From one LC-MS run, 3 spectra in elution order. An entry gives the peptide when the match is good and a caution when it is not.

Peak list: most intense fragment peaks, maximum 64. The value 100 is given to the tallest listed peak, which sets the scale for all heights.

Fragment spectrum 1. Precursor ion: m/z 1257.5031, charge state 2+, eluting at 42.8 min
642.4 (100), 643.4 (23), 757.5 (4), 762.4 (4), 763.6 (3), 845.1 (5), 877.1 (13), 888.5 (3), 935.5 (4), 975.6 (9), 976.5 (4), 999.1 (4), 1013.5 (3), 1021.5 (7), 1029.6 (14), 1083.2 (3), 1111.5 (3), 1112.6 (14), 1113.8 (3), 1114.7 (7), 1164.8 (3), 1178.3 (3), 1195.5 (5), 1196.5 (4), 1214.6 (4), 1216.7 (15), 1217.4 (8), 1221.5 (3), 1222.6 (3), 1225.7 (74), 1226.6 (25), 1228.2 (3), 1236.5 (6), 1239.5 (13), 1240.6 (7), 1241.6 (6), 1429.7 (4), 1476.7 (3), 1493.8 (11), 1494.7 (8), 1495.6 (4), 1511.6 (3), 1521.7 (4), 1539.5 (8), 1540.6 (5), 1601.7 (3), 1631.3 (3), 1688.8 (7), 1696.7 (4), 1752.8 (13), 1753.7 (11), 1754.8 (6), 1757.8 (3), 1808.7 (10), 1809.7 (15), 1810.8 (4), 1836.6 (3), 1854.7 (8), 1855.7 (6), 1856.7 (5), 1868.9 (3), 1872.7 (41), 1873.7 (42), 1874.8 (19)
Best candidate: ASETEEN[+0.9840]GSDSFM[+15.9949]HSMDPQLER
Confidence: 95%
Elemental formula: C100H152N28O44S2 | Share of listed intensity explained: 52% | Bond coverage: 8 of 21 | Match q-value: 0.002 | Measured neutral mass: 2512.992 Da
Peaks accounted for: {"y5": 642.4, "y5 isotope": 643.4, "y6": 757.5, "b7": 762.4, "y15 2+": 877.1, "y7": 888.5, "y8": 975.6, "y8 isotope": 976.5, "y17 2+": 999.1, "b10": 1021.5, "y9": 1112.6, "y9 isotope": 1113.8, "y12-NH3": 1476.7, "y12": 1493.8, "y12 isotope": 1494.7, "a14": 1511.6, "b14-H2O": 1521.7, "b14": 1539.5, "b14 isotope": 1540.6, "y15": 1752.8, "y15 isotope": 1753.7, "b16": 1757.8, "b17-H2O": 1854.7, "b17": 1872.7, "b17 isotope": 1873.7}

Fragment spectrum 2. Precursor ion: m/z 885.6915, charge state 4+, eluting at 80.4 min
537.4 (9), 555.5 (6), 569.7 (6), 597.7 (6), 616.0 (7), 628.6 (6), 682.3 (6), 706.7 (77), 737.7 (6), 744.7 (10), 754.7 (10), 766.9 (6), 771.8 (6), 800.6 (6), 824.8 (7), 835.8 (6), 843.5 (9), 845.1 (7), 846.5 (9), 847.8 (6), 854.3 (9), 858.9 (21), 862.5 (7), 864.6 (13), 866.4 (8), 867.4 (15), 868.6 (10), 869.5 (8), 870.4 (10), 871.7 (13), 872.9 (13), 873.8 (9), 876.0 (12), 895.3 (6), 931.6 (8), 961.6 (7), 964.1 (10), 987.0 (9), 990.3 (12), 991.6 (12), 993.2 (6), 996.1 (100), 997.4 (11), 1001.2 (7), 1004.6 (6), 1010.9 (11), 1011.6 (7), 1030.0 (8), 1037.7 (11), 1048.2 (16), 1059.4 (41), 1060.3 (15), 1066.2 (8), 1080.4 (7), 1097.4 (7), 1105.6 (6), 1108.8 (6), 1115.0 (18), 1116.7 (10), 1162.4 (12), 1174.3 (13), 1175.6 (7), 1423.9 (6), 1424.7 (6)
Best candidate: VVSIGVPVSELLDDPC[+71.0371]GPAGSLTSVEFC[+57.0215]GGTHLR
Confidence: 35%
Also possible: another sequence or form (confidence 65%)
Measured neutral mass: 3538.737 Da
Peaks accounted for: {"b6-H2O": 537.4, "b6": 555.5, "y12 2+": 682.3, "y20 3+": 706.7, "y7": 800.6, "y16 2+": 846.5, "b17-H2O 2+": 867.4, "y28 3+": 996.1, "y19 2+": 1010.9, "y30 3+": 1048.2, "y20 2+": 1059.4, "y21 2+": 1116.7, "y22 2+ or b24-H2O 2+": 1174.3, "b14": 1423.9, "b14 isotope": 1424.7}

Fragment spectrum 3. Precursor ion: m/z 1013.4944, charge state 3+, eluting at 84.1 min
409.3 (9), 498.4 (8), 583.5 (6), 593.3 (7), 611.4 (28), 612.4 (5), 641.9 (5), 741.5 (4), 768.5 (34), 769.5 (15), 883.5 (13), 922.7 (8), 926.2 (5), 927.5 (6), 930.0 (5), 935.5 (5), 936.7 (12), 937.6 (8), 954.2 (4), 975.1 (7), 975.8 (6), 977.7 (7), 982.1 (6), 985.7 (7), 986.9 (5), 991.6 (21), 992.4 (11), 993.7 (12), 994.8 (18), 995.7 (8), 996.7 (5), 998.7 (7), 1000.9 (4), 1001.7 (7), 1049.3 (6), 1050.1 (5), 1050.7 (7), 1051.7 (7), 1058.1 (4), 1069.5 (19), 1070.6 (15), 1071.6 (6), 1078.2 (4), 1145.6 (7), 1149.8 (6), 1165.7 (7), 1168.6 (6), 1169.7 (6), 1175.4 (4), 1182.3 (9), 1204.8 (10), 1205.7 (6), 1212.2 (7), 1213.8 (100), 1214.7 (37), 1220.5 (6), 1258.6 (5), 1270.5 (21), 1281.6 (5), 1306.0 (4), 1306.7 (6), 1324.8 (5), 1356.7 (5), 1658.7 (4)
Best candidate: LPDTALPTLQN[+0.9840]GTAVM[+15.9949]DLVWDPFDPHR with an M+2 precursor
Confidence: 85%
Also possible: another sequence or form (confidence 15%)
Elemental formula: C136H206N34O43S | Share of listed intensity explained: 54% | Bond coverage: 11 of 26 | Measured neutral mass: 3037.461 Da (M+2 peak)
Peaks accounted for: {"y3": 409.3, "b5": 498.4, "b6-H2O": 593.3, "b6": 611.4, "b6 isotope": 612.4, "y6": 768.5, "y6 isotope": 769.5, "y7": 883.5, "b9": 922.7, "b18-H2O 2+": 926.2, "y16-H2O 2+": 927.5, "y16 2+": 936.7, "b10": 1050.7, "y18 2+": 1058.1, "y8": 1069.5, "y8 isotope": 1070.6, "b11": 1165.7, "y9": 1168.6, "y9 isotope": 1169.7, "y21-H2O 2+ or b12-H2O": 1204.8, "y21 2+": 1213.8, "y22 2+": 1270.5, "y10": 1281.6}

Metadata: Sample species: Mus musculus. Sample conditions: run type: fraction series; material: brain; extract: whole proteome, in-gel tryptic digest; fraction: 5. The peptides result from digestion with trypsin. Instrument: LTQ Orbitrap; fragmentation: CID. Fragment masses are of low resolution, good to about 0.5 m/z.